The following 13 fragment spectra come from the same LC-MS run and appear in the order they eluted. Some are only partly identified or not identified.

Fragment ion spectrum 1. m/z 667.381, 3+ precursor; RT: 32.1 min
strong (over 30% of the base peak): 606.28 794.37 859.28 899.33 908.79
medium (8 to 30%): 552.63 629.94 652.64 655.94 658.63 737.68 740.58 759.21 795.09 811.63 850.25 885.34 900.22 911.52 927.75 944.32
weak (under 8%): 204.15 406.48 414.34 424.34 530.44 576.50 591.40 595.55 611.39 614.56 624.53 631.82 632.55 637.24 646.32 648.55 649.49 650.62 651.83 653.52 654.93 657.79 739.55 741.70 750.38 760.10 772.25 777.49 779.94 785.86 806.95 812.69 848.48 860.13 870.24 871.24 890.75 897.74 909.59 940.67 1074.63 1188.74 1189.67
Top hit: none found

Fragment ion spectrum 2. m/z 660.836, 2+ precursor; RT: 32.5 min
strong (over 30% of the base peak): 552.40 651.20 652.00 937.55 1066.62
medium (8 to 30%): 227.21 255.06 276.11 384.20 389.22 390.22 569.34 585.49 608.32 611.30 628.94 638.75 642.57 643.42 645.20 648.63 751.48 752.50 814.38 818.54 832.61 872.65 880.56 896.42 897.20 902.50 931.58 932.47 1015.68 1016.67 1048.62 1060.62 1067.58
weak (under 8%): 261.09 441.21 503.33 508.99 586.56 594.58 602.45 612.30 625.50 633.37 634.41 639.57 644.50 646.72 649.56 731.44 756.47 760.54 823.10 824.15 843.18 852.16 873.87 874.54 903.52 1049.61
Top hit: [Delta:H(2)C(2)]-VEEGQTVYIEK
Certainty: favoured
Alternatives: none close
Annotation:
| m/z | ion |
|---|---|
| 227.21 | a2 |
| 255.06 | b2 |
| 276.11 | y2 |
| 384.20 | b3 |
| 389.22 | y3 |
| 441.21 | b4 |
| 552.40 | y4 |
| 569.34 | b5 |
| 633.37 | y5-H2O |
| 652.00 | parent-H2O 2+ |
| 751.48 | b7-H2O |
| 752.50 | y6 |
| 880.56 | y7 |
| 937.55 | y8 |
| 1066.62 | y9 |
| 1067.58 | y9 iso1 |

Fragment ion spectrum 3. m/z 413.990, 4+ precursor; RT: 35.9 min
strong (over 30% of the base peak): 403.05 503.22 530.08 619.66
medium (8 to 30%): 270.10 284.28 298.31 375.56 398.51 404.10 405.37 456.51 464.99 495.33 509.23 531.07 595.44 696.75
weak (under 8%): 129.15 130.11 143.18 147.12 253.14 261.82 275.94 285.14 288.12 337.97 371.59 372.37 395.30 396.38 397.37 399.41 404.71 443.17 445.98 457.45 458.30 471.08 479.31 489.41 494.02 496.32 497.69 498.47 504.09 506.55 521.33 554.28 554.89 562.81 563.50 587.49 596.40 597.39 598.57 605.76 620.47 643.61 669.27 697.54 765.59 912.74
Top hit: IRM[Carbamidomethyl]HFIRILPGDK
Certainty: outside chance
Alternatives: IRMH[Carbamidomethyl]FIRILPGDK [outside chance]; [Carbamidomethyl]-IRMHFIRILPGDK [outside chance]
Annotation, assuming the first:
| m/z | ion |
|---|---|
| 129.15 | y1-H2O |
| 147.12 | y1 |
| 270.10 | b2 |
| 298.31 | b4 2+ |
| 375.56 | b8 3+ |
| 456.51 | y8 2+ |
| 458.30 | b3 |
| 464.99 | b11 3+ |
| 503.22 | b12 3+ |
| 530.08 | y9 2+ |
| 562.81 | b8 2+ |
| 595.44 | b4 |
| 596.40 | b4 iso1 |
| 598.57 | y10 2+ |
| 619.66 | b9 2+ |
| 696.75 | b11 2+ |

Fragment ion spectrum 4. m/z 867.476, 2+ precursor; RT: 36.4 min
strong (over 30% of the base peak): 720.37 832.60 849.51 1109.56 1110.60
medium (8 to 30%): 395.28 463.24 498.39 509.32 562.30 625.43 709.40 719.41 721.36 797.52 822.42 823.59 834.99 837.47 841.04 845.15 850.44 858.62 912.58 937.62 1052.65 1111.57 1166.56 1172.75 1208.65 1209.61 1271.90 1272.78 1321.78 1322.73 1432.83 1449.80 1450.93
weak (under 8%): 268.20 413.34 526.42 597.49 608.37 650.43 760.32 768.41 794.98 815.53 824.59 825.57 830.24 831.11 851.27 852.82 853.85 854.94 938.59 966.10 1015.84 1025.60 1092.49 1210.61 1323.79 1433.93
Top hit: [Carbamidomethyl]-KVQLVGDDLFVTNTK
Certainty: favoured
Alternatives: K[Carbamidomethyl]VQLVGDDLFVTNTK [outside chance]
Annotation, assuming the first:
| m/z | ion |
|---|---|
| 268.20 | b2-NH3 |
| 395.28 | b3-H2O |
| 413.34 | b3 |
| 463.24 | y4 |
| 498.39 | a4 |
| 509.32 | b4-NH3 |
| 526.42 | b4 |
| 562.30 | y5 |
| 597.49 | a5 |
| 608.37 | b5-NH3 |
| 625.43 | b5 |
| 709.40 | y6 |
| 797.52 | b7 |
| 822.42 | y7 |
| 823.59 | y7 iso1 |
| 858.62 | parent-H2O 2+ |
| 912.58 | b8 |
| 937.62 | y8 |
| 938.59 | y8 iso1 |
| 1025.60 | b9 |
| 1052.65 | y9 |
| 1092.49 | y10-NH3 |
| 1109.56 | y10 |
| 1110.60 | y10 iso1 |
| 1172.75 | b10 |
| 1208.65 | y11 |
| 1209.61 | y11 iso1 |
| 1321.78 | y12 |
| 1322.73 | y12 iso1 |
| 1432.83 | y13-NH3 |
| 1433.93 | y13-NH3 iso1 |
| 1449.80 | y13 |
| 1450.93 | y13 iso1 |

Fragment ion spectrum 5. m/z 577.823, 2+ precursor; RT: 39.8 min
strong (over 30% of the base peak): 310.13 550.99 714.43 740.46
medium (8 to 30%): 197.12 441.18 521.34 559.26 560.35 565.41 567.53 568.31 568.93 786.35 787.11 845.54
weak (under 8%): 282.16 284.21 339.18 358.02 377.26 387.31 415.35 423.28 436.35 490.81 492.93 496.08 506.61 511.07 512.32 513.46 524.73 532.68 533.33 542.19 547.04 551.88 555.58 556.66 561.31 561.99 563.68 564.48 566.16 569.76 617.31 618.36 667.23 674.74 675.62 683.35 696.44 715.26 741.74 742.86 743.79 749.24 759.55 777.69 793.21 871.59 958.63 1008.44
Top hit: [Delta:H(2)C(2)]-IGIMPGYIHK
Certainty: favoured
Alternatives: none close
Annotation:
| m/z | ion |
|---|---|
| 197.12 | b2 |
| 282.16 | a3 |
| 284.21 | y2 |
| 310.13 | b3 |
| 441.18 | b4 |
| 568.93 | parent-H2O 2+ |
| 617.31 | y5 |
| 714.43 | y6 |
| 715.26 | y6 iso1 |
| 740.46 | b7-H2O |
| 845.54 | y7 |
| 871.59 | b8 |
| 958.63 | y8 |
| 1008.44 | b9 |

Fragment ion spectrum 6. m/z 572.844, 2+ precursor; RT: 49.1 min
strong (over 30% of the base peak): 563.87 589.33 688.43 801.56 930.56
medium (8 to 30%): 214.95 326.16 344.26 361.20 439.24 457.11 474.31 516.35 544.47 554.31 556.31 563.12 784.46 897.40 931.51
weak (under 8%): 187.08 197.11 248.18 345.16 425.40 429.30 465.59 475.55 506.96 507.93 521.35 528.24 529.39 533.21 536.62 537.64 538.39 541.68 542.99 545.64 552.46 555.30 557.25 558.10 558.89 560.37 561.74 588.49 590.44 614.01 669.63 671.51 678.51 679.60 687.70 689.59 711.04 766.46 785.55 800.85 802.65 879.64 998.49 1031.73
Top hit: LTELVN[Deamidated]ILTK
Certainty: secure
Alternatives: none close
Bond coverage: 9 of 9 | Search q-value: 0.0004 | Taxon: Bacillus subtilis
Annotation:
| m/z | ion |
|---|---|
| 187.08 | a2 |
| 197.11 | b2-H2O |
| 214.95 | b2 |
| 248.18 | y2 |
| 326.16 | b3-H2O |
| 344.26 | b3 or y3-NH3 |
| 361.20 | y3 |
| 429.30 | a4 |
| 439.24 | b4-H2O |
| 474.31 | y4 |
| 516.35 | y9 2+ |
| 538.39 | b5-H2O |
| 556.31 | b5 |
| 557.25 | b5 iso1 |
| 563.87 | parent-H2O 2+ |
| 589.33 | y5 |
| 590.44 | y5 iso1 |
| 688.43 | y6 |
| 689.59 | y6 iso1 |
| 766.46 | b7-H2O |
| 784.46 | b7 |
| 785.55 | b7 iso1 |
| 801.56 | y7 |
| 802.65 | y7 iso1 |
| 897.40 | b8 |
| 930.56 | y8 |
| 931.51 | y8 iso1 |
| 998.49 | b9 |
| 1031.73 | y9 |

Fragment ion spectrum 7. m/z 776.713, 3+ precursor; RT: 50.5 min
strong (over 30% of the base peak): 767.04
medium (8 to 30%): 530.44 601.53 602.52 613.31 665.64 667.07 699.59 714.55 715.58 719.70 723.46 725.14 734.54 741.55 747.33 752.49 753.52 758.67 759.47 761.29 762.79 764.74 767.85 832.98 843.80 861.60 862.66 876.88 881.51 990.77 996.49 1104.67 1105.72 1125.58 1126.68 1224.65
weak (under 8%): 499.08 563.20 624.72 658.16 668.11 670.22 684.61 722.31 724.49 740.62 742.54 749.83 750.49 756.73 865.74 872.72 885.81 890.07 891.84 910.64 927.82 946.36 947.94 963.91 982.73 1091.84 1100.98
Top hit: [Delta:H(2)C(2)]-SFRGYDEDEVNEFLAQVRK
Certainty: favoured
Alternatives: none close
Annotation:
| m/z | ion |
|---|---|
| 530.44 | y4 |
| 601.53 | y5 |
| 667.07 | y11 2+ |
| 714.55 | y6 |
| 715.58 | y6 iso1 |
| 734.54 | b12 2+ |
| 752.49 | b6 |
| 861.60 | y7 |
| 862.66 | y7 iso1 |
| 881.51 | b7 |
| 990.77 | y8 |
| 996.49 | b8 |
| 1091.84 | b18 2+ |
| 1104.67 | y9 |
| 1105.72 | y9 iso1 |
| 1125.58 | b9 |
| 1126.68 | b9 iso1 |
| 1224.65 | b10 |

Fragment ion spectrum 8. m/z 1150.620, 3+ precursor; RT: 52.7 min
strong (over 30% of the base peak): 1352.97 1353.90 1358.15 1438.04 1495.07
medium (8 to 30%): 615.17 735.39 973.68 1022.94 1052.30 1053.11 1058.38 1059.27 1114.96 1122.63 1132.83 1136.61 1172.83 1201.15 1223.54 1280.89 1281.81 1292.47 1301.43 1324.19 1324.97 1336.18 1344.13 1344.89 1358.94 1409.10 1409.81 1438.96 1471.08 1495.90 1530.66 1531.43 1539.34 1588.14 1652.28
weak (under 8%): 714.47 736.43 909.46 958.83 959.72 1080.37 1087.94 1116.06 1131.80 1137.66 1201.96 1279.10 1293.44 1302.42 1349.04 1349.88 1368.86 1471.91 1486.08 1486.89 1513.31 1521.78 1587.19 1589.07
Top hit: RTDVLESRIYNIASAVQGGQIEVTIPEYAGAK at M+1
Certainty: outside chance
Alternatives: RTDVLESRIYN[Deamidated]IASAVQGGQIEVTIPEYAGAK [outside chance]; RTDVLESRIYNIASAVQGGQ[Deamidated]IEVTIPEYAGAK [outside chance]
Annotation, assuming the first:
| m/z | ion |
|---|---|
| 714.47 | b6 |
| 735.39 | y7 |
| 736.43 | y7 iso1 |
| 1080.37 | b20 2+ |
| 1136.61 | b21 2+ |
| 1201.15 | b22 2+ |
| 1301.43 | b24 2+ |
| 1324.97 | y25 2+ |
| 1358.15 | b25 2+ |
| 1471.08 | b27 2+ |
| 1588.14 | b29 2+ |
| 1652.28 | b31 2+ |

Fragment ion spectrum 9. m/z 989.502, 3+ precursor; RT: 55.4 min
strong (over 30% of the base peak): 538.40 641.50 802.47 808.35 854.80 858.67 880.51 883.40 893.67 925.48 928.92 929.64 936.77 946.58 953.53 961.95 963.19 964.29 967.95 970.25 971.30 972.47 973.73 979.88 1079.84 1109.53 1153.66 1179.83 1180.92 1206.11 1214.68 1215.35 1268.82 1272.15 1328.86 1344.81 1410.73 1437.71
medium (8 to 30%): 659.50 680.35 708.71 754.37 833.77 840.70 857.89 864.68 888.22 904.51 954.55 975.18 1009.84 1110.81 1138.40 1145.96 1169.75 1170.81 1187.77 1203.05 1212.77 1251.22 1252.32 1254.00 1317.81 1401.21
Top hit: IREILEEANYIIAGEAADGEQAADLYK at M+1
Certainty: secure
Alternatives: none close
Bond coverage: 10 of 26 | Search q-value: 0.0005 | Taxon: Bacillus subtilis
Annotation:
| m/z | ion |
|---|---|
| 538.40 | y4 |
| 680.35 | y6 |
| 857.89 | b15 2+ |
| 893.67 | b16 2+ |
| 928.92 | b17 2+ |
| 1079.84 | b20 2+ |
| 1109.53 | y10 |
| 1214.68 | b23 2+ |
| 1272.15 | b24 2+ |
| 1328.86 | b25 2+ |
| 1344.81 | b11 |
| 1401.21 | b26-H2O 2+ |
| 1437.71 | y14 |

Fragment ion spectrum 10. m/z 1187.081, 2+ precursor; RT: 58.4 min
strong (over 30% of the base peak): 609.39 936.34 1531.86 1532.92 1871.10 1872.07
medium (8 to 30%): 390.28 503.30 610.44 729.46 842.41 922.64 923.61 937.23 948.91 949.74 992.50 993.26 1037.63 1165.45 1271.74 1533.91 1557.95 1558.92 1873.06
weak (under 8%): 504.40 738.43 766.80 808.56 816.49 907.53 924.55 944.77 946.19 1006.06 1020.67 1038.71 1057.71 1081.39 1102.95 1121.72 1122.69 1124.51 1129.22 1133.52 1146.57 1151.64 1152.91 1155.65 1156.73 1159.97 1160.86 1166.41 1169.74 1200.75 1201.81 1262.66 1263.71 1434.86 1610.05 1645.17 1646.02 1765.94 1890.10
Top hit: [Delta:H(2)C(2)]-AYELPELPYAYDALEPHIDK
Certainty: favoured
Alternatives: none close
Annotation:
| m/z | ion |
|---|---|
| 390.28 | b3 |
| 503.30 | b4 |
| 504.40 | b4 iso1 |
| 609.39 | y5 |
| 610.44 | y5 iso1 |
| 729.46 | b6 |
| 738.43 | y6 |
| 842.41 | b7 |
| 922.64 | y8 |
| 923.61 | y8 iso1 |
| 936.34 | y16 2+ |
| 992.50 | y17 2+ |
| 1020.67 | y9-NH3 |
| 1037.63 | y9 |
| 1038.71 | y9 iso1 |
| 1155.65 | b10-H2O |
| 1156.73 | b10-H2O iso1 |
| 1200.75 | y10 |
| 1201.81 | y10 iso1 |
| 1271.74 | y11 |
| 1434.86 | y12 |
| 1531.86 | y13 |
| 1532.92 | y13 iso1 |
| 1871.10 | y16 |
| 1872.07 | y16 iso1 |

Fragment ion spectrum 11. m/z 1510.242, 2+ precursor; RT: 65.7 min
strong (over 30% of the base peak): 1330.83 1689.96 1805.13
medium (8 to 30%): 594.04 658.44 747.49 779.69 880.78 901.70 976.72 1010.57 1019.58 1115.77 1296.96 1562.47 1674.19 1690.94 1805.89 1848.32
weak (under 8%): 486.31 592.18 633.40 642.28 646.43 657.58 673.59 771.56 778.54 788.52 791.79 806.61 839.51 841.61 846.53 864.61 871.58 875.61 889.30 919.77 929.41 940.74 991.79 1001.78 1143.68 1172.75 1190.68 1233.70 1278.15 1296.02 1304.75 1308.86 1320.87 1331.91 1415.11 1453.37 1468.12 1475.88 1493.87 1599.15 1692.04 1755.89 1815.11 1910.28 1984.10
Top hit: [Delta:H(2)C(2)]-KFNIEFITPVDGAFLEYEQQSENFK
Certainty: outside chance
Alternatives: none close
Annotation:
| m/z | ion |
|---|---|
| 658.44 | b5 |
| 788.52 | b6-NH3 |
| 880.78 | y7 |
| 901.70 | b7-NH3 |
| 1001.78 | b8-H2O |
| 1019.58 | b8 |
| 1172.75 | y9 |
| 1330.83 | b11 |
| 1331.91 | b11 iso1 |
| 1689.96 | y14 |
| 1690.94 | y14 iso1 |
| 1805.13 | y15 |
| 1848.32 | b16 |
| 1984.10 | y17-NH3 |

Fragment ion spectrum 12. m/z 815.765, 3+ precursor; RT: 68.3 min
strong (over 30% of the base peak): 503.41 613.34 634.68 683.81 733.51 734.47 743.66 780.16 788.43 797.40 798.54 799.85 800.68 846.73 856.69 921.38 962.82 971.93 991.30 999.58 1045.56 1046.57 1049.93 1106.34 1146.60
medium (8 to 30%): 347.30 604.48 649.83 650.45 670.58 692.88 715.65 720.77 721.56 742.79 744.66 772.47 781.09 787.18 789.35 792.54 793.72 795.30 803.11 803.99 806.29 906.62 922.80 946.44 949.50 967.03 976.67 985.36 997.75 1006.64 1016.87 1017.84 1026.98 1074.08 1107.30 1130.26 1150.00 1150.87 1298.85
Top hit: [Formyl]-LNGFAEGTEVTPELLLETGVISK
Certainty: outside chance
Alternatives: LNGFAEGT[Formyl]EVTPELLLETGVISK [outside chance]
Annotation, assuming the first:
| m/z | ion |
|---|---|
| 347.30 | y3 |
| 503.41 | y5 |
| 604.48 | y6 |
| 649.83 | y12 2+ |
| 733.51 | y7 |
| 846.73 | y8 |
| 921.38 | b17 2+ |
| 971.93 | b18 2+ |
| 1049.93 | b20 2+ |
| 1298.85 | y12 |

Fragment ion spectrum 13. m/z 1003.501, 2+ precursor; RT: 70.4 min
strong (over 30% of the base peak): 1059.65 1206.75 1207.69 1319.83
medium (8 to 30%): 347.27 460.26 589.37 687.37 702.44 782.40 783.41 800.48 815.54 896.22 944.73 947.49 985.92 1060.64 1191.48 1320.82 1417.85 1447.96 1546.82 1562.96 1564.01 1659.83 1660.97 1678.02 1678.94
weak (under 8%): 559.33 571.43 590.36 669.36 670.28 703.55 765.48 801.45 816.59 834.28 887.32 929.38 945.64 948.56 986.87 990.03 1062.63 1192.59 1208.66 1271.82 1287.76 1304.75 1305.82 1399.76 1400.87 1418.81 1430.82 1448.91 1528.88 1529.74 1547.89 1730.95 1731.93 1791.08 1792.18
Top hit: SQIDDQIFDELLELAEK
Certainty: secure
Alternatives: none close
Bond coverage: 14 of 16 | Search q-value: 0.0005 | Taxon: Bacillus subtilis
Annotation:
| m/z | ion |
|---|---|
| 347.27 | y3 |
| 460.26 | y4 |
| 559.33 | b5 |
| 571.43 | y5-H2O |
| 589.37 | y5 |
| 590.36 | y5 iso1 |
| 669.36 | b6-H2O |
| 670.28 | b6-NH3 |
| 687.37 | b6 |
| 702.44 | y6 |
| 703.55 | y6 iso1 |
| 782.40 | b7-H2O |
| 783.41 | b7-NH3 |
| 800.48 | b7 |
| 801.45 | b7 iso1 |
| 815.54 | y7 |
| 816.59 | y7 iso1 |
| 896.22 | y15 2+ |
| 929.38 | b8-H2O |
| 944.73 | y8 |
| 945.64 | y8 iso1 |
| 947.49 | b8 |
| 948.56 | b8 iso1 |
| 1059.65 | y9 |
| 1060.64 | y9 iso1 |
| 1062.63 | b9 |
| 1191.48 | b10 |
| 1192.59 | b10 iso1 |
| 1206.75 | y10 |
| 1207.69 | y10 iso1 |
| 1287.76 | b11-NH3 |
| 1304.75 | b11 |
| 1305.82 | b11 iso1 |
| 1319.83 | y11 |
| 1320.82 | y11 iso1 |
| 1399.76 | b12-H2O |
| 1417.85 | b12 |
| 1418.81 | b12 iso1 |
| 1430.82 | y12-NH3 |
| 1447.96 | y12 |
| 1448.91 | y12 iso1 |
| 1528.88 | b13-H2O |
| 1546.82 | b13 |
| 1547.89 | b13 iso1 |
| 1562.96 | y13 |
| 1564.01 | y13 iso1 |
| 1659.83 | b14 |
| 1660.97 | b14 iso1 |
| 1678.02 | y14 |
| 1678.94 | y14 iso1 |
| 1730.95 | b15 |
| 1731.93 | b15 iso1 |
| 1791.08 | y15 |
| 1792.18 | y15 iso1 |

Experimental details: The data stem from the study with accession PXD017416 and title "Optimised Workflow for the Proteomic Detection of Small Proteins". The sample originates from Bacillus subtilis subsp. subtilis str. 168. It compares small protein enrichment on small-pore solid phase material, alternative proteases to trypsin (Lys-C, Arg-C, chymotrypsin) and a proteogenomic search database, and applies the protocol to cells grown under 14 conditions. Sample details: strain: 168 trp+; material: cells (intracellular proteins); extract: Lys-C digest; method: LTQ Orbitrap Elite, CID. Digested with trypsin. Fragmentation: CID. The fragment scans are low resolution (about ±0.5 m/z).